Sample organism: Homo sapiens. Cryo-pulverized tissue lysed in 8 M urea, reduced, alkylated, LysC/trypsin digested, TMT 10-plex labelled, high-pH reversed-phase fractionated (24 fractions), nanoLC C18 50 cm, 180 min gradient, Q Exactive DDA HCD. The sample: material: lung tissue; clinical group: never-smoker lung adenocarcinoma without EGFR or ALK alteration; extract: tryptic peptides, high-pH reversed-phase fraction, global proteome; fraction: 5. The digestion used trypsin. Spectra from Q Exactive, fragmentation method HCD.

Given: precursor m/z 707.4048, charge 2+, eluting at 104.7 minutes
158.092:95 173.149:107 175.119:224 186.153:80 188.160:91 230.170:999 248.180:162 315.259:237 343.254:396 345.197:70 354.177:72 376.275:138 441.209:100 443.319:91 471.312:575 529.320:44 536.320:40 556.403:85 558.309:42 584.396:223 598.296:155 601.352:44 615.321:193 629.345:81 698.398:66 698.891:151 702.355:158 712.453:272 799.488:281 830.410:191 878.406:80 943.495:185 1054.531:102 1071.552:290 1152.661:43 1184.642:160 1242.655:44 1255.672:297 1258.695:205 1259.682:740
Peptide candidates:
* [TMT6plex]-LQIQSPAGQSR (confidence 0.99)
Precursor error: +0.8 ppm
Explained intensity: 68%
Bond coverage: 7 of 10
Measured neutral mass: 1412.795 Da
Specificity: one end was not made by the enzyme
Order not fixed by the main ion series: P6-Q9
Peak identities: 175.119 = y1, 615.321 = y6, 702.355 = y7, 830.410 = y8, 943.495 = y9, 1071.552 = y10, 343.254 = b1, 471.312 = b2, 584.396 = b3, 712.453 = b4, 799.488 = b5, 1152.661 = b9, 158.092 = y1-17, 598.296 = y6-17, 1054.531 = y10-17, 315.259 = a1, 443.319 = a2, 556.403 = a3, 698.398 = precursor-18^2, 698.891 = precursor-17^2, 354.177 = internal PAGQ, 441.209 = internal PAGQS, 230.170 = whole tag